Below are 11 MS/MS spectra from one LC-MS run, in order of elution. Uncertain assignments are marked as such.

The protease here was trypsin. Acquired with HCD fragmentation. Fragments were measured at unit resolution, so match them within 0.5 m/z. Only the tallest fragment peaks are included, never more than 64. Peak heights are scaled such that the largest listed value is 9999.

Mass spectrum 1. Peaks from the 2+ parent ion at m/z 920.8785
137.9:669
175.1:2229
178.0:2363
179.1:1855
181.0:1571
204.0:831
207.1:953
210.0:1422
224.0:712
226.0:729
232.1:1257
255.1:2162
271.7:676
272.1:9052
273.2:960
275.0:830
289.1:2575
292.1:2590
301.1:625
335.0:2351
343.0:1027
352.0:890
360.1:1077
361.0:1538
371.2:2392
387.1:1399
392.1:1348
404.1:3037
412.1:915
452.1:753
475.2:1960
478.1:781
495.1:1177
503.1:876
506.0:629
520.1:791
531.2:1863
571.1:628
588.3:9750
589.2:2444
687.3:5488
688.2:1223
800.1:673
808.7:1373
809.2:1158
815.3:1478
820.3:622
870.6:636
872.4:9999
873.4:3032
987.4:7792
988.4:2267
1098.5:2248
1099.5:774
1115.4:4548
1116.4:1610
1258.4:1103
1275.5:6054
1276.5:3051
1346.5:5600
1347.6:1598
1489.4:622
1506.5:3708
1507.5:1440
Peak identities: y1 = 175.1; b1 = 207.1; y2-17 = 255.1; y2 = 272.1; b2 = 335.0; y3 = 371.2; b3-17 = 478.1; b3 = 495.1; y4 = 531.2; y5-17 = 571.1; y5 = 588.3; y5 isotope = 589.2; y6 = 687.3; y6 isotope = 688.2; y14-18^2 = 808.7; y7 = 815.3; y8 = 872.4; y8 isotope = 873.4; y9 = 987.4; y9 isotope = 988.4; y10-17 = 1098.5; y10-17 isotope = 1099.5; y10 = 1115.4; y10 isotope = 1116.4; y11 = 1275.5; y11 isotope = 1276.5; y12 = 1346.5; y12 isotope = 1347.6; y13-17 = 1489.4; y13 = 1506.5; y13 isotope = 1507.5
Peptide: (carb)-YQC(cam)AC(cam)QDGQVGC(cam)VPR
Certainty: 80%

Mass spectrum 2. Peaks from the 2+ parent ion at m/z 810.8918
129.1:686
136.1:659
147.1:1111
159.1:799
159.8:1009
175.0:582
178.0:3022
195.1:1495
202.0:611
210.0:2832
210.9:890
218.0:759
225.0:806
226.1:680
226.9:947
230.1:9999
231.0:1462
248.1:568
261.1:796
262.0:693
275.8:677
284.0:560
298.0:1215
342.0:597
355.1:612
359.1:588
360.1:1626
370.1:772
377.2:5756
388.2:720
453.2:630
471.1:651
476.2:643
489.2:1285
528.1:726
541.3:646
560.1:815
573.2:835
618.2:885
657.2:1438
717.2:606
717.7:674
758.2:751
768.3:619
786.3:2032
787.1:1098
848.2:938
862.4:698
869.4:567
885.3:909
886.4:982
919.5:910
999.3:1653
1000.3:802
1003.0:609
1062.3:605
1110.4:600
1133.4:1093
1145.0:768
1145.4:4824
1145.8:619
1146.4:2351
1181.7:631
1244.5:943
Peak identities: y1-18 = 129.1; y1 = 147.1; a2 = 202.0; b2 = 230.1; y2 = 261.1; b3-18 = 359.1; y3 or b3-17 = 360.1; b3 = 377.2; y4-18 = 471.1; b4 = 476.2; y4 = 489.2; b5 = 573.2; y5 = 618.2; y7 = 848.2; y8 = 919.5; y10 = 1145.4; y11 or b11-17 = 1244.5
Peptide: TQFVPEATEEEVNK
Certainty: 99%
Modifications: none
Molecular formula: C70H109N17O27
Intensity explained: 42%
Backbone bonds with an ion: 10 of 13
Peptide ends: one end was not made by the enzyme
Stretches of unproven order: T1-Q2, T8-E9, E11-V12

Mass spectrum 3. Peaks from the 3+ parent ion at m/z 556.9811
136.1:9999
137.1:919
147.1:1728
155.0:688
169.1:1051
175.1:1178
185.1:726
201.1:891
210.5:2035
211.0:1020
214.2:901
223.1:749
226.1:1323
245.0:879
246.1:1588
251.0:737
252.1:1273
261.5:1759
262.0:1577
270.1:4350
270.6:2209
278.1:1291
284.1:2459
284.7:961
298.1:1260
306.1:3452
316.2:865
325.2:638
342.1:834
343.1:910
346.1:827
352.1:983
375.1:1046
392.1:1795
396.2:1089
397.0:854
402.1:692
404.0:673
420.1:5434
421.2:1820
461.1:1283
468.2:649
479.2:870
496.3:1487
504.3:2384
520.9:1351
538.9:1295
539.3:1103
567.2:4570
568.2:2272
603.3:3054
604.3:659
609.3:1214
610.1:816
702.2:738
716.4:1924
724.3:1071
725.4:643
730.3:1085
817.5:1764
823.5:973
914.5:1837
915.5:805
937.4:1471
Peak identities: y1 = 175.1; b2-17 = 226.1; y2 = 262.0; b5^2 = 284.1; y3 = 375.1; b4 = 468.2; y4 = 504.3; a5 = 539.3; b5 = 567.2; b5 isotope = 568.2; y5 = 603.3; y5 isotope = 604.3; y6 = 716.4; y7 = 817.5; y8 = 914.5; y8 isotope = 915.5
Peptide: (carb)-KAPQVSTPTLVEISR
Certainty: 90%
Modifications: carbamylation on the N-terminus
Molecular formula: C72H125N21O24
Intensity explained: 28%
Backbone bonds with an ion: 10 of 14
Stretches of unproven order: K1-Q4, S6-T7

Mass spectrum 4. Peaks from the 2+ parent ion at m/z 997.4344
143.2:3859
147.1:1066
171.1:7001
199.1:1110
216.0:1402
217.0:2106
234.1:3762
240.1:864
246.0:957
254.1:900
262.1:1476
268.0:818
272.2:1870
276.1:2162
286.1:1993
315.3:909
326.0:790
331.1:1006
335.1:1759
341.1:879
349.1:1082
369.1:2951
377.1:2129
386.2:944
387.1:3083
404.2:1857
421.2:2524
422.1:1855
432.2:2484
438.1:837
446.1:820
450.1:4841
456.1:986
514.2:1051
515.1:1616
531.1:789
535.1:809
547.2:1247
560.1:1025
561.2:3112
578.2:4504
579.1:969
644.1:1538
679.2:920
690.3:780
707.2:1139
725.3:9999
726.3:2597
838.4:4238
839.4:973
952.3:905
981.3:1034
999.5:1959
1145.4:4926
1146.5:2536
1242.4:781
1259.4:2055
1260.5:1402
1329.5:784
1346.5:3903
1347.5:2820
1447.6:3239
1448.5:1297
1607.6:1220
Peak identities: a2 = 143.2; y1 = 147.1; b2 = 171.1; y2-18 = 216.0; y2-17 = 217.0; y2 = 234.1; b3-18 = 254.1; b3 = 272.2; y3 = 335.1; b4-18 = 369.1; b4 = 387.1; y4-18 = 432.2; y4 = 450.1; b5 = 547.2; y5-18 = 560.1; y5-17 = 561.2; y5 = 578.2; y5 isotope = 579.1; a7 or y6-18 = 707.2; y6 = 725.3; y6 isotope = 726.3; y7 = 838.4; y7 isotope = 839.4; y8-17 = 981.3; y9 = 1145.4; y9 isotope = 1146.5; y10-17 = 1242.4; y10 = 1259.4; y10 isotope = 1260.5; y11-17 = 1329.5; y11 = 1346.5; y11 isotope = 1347.5; y12 = 1447.6; y12 isotope = 1448.5; y13 = 1607.6
Peptide: AVTDC(cam)TSNFC(cam)LFQS(fo)TSK
Certainty: 85%
Modifications: carbamidomethylation on C5, carbamidomethylation on C10 and formylation on S14
Molecular formula: C83H128N22O31S2
Intensity explained: 72%
Backbone bonds with an ion: 14 of 16
Stretches of unproven order: A1-V2, F9-C10

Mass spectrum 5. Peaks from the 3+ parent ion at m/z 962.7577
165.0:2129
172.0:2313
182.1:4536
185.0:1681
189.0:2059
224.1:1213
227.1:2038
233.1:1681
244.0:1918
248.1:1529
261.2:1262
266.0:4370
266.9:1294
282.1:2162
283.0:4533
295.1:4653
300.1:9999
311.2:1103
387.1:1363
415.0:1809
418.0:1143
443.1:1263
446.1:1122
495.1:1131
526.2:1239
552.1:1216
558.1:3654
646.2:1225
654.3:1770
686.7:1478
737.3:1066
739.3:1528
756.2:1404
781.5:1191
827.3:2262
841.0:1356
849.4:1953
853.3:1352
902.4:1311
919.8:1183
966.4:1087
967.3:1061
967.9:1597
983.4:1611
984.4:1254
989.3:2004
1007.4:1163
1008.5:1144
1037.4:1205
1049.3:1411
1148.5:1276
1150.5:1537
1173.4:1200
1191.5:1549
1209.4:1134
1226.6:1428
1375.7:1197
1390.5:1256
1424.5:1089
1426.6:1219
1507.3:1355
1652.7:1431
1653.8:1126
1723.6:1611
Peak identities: b2 = 172.0; y1 = 182.1; b3-18 = 282.1; b3-17 = 283.0; y2 = 295.1; b3 = 300.1; b5 = 526.2; b16-18^2 = 853.3; b18-17^2 or b18-18^2 = 967.9; b10 = 1148.5; b13-17 = 1390.5; b16 = 1723.6
Peptide: NGQPESEDKYGTTTSQLDADGSYFLY
Certainty: 90%
Modifications: none
Molecular formula: C125H180N30O49
Intensity explained: 32%
Backbone bonds with an ion: 7 of 25
Peptide ends: one end was not made by the enzyme
Stretches of unproven order: N1-G2, P4-E5, S6-Y10, G11-Q16, L17-F24

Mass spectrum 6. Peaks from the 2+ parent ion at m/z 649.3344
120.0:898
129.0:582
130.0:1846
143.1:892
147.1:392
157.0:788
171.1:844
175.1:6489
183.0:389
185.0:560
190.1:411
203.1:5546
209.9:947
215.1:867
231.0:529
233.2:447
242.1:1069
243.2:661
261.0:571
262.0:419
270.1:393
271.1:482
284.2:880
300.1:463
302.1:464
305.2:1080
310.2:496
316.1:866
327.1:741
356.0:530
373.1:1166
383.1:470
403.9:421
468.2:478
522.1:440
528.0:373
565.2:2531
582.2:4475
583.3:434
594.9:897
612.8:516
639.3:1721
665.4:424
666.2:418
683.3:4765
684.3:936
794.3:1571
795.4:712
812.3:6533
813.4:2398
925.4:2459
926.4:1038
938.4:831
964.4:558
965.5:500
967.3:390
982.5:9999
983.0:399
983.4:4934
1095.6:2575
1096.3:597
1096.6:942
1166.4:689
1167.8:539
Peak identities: immonium F = 120.0; y1-18 = 157.0; y1 = 175.1; b2-18 = 185.0; b2 = 203.1; y2-17 = 305.2; b3 = 316.1; b4 = 373.1; y4-17 = 565.2; y4 = 582.2; y4 isotope = 583.3; y5-18 = 665.4; y5 = 683.3; y5 isotope = 684.3; y6-18 = 794.3; y6 = 812.3; y7 = 925.4; y7 isotope = 926.4; y8-18 = 964.4; y8 = 982.5; y9 = 1095.6
Peptide: MALGLETPYFR
Certainty: 99%
Modifications: none
Molecular formula: C60H92N14O16S
Intensity explained: 62%
Backbone bonds with an ion: 7 of 10
Peptide ends: one end was not made by the enzyme
Stretches of unproven order: M1-A2, P8-F10

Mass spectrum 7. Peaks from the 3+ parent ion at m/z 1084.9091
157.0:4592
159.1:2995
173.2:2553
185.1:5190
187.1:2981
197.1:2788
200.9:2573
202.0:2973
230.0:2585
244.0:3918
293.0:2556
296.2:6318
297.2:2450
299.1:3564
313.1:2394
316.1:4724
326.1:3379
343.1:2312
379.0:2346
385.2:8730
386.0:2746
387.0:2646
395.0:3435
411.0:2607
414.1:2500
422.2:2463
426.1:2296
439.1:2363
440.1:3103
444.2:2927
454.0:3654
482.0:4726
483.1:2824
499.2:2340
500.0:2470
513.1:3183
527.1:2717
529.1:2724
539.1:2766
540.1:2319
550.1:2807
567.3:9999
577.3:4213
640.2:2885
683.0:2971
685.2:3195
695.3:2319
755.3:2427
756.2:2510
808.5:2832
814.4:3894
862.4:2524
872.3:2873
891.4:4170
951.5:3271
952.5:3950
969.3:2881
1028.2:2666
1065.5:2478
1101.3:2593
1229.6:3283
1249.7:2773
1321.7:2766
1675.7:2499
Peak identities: a2 = 157.0; b2 = 185.1; a3 = 244.0; y4 = 385.2; b5 = 500.0; y5 = 513.1; y9 = 951.5; y12 = 1249.7
Peptide: AISNNEADAVTLDGGLVYEAGLKPNNLKPVVA
Certainty: 90%
Modifications: none
Molecular formula: C143H234N38O48
Intensity explained: 16%
Backbone bonds with an ion: 6 of 31
Peptide ends: one end was not made by the enzyme
Stretches of unproven order: A1-I2, S3-N5, E6-A20, G21-K23, P24-L27, P29-A32

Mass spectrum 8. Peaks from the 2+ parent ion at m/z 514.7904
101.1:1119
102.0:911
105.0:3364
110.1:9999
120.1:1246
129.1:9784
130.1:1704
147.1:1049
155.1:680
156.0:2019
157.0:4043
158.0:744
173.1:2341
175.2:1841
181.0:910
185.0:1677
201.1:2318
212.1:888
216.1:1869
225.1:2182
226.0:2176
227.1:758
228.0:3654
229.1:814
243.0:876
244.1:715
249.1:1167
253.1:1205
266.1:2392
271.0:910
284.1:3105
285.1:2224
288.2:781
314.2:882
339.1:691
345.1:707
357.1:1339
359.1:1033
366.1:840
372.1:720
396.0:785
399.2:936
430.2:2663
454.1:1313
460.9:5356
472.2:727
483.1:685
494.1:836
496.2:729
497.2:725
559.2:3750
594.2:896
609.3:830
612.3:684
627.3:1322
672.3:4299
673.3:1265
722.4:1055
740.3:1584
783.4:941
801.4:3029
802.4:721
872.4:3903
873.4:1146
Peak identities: a1 = 129.1; b1 = 157.0; y1 = 175.2; b2 = 228.0; y2 = 288.2; b3-18 = 339.1; b3 = 357.1; y3 = 359.1; y4 = 430.2; y5 = 559.2; y6 = 672.3; y6 isotope = 673.3; y7-18 = 783.4; y7 = 801.4; y7 isotope = 802.4; y8 = 872.4; y8 isotope = 873.4
Peptide: (carb)-LAELEAALR
Certainty: 85%
Modifications: carbamylation on the N-terminus
Molecular formula: C44H77N13O15
Intensity explained: 38%
Backbone bonds with an ion: 8 of 8
Stretches of unproven order: none

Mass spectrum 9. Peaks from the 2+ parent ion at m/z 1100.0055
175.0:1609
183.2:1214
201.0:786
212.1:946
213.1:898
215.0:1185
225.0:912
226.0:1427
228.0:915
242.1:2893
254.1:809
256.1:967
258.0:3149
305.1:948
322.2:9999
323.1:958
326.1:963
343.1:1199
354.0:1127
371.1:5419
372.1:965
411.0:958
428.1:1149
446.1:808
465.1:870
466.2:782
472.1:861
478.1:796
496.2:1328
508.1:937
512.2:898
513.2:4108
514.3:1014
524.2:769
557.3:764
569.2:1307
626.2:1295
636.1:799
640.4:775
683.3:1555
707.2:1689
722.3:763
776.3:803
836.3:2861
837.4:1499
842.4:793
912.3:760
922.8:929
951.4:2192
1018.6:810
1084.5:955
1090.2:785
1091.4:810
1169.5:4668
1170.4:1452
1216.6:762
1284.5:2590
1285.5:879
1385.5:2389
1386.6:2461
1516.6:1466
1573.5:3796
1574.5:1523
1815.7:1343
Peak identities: y1 = 175.0; a2 = 228.0; b2 = 256.1; y2-17 = 305.1; y2 = 322.2; b4-17 = 496.2; y4 = 508.1; b4 = 513.2; b4 isotope = 514.3; b5 = 626.2; y5 = 636.1; b6 = 683.3; y6 = 707.2; y7 = 836.3; y7 isotope = 837.4; y8 = 951.4; b10-17 = 1084.5; y10 = 1169.5; y10 isotope = 1170.4; y11 = 1284.5; y11 isotope = 1285.5; y12 = 1385.5; y12 isotope = 1386.6; y13 = 1516.6; y14 = 1573.5; y14 isotope = 1574.5; y16 = 1815.7
Peptide: (carb)-VLQELGMTDAFDEAQADFR
Certainty: 80%

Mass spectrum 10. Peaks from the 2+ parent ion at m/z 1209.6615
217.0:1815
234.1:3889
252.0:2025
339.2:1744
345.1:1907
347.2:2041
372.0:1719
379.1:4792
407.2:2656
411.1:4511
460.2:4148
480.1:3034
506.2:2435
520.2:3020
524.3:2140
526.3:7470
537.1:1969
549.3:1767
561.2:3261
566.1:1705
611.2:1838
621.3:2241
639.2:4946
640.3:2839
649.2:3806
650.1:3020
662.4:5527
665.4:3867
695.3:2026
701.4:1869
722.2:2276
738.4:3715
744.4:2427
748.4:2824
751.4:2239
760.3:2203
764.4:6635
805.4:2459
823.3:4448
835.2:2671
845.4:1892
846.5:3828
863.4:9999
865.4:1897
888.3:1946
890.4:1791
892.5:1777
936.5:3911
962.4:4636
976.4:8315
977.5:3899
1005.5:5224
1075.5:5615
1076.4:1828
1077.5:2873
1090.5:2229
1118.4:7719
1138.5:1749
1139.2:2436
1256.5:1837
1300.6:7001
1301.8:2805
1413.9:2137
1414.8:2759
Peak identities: nothing assigned
Peptide: no confident match

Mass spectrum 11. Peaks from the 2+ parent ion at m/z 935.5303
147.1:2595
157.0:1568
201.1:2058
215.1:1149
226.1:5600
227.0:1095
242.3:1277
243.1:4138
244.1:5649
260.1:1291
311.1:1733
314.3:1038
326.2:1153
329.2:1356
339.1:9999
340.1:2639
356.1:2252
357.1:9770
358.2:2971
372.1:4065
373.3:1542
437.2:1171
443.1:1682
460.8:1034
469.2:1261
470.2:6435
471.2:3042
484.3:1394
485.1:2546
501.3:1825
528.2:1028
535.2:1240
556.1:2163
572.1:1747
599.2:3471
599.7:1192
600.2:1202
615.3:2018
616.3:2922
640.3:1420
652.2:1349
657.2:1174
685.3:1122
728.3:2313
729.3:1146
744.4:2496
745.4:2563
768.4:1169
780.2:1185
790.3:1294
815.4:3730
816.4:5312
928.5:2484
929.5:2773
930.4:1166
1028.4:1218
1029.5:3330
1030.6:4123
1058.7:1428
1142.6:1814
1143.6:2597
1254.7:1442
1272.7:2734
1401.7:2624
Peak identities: y1 = 147.1; b1 = 157.0; b2-18 = 226.1; b2 = 244.1; y2 = 260.1; a3 = 329.2; b3-18 = 339.1; b3 = 357.1; b3 isotope = 358.2; b4 = 470.2; y4-17 = 484.3; y4 = 501.3; y10^2 = 572.1; b5 = 599.2; y5 = 615.3; b6 = 728.3; b6 isotope = 729.3; y6 = 744.4; y7 = 815.4; y8 = 928.5; y9 = 1029.5; y10 = 1142.6; y11-17 = 1254.7
Peptide: (carb)-LSLLEELTLAENQLLK
Certainty: 90%
Modifications: carbamylation on the N-terminus
Molecular formula: C83H144N20O28
Intensity explained: 49%
Backbone bonds with an ion: 14 of 15
Stretches of unproven order: Q13-L14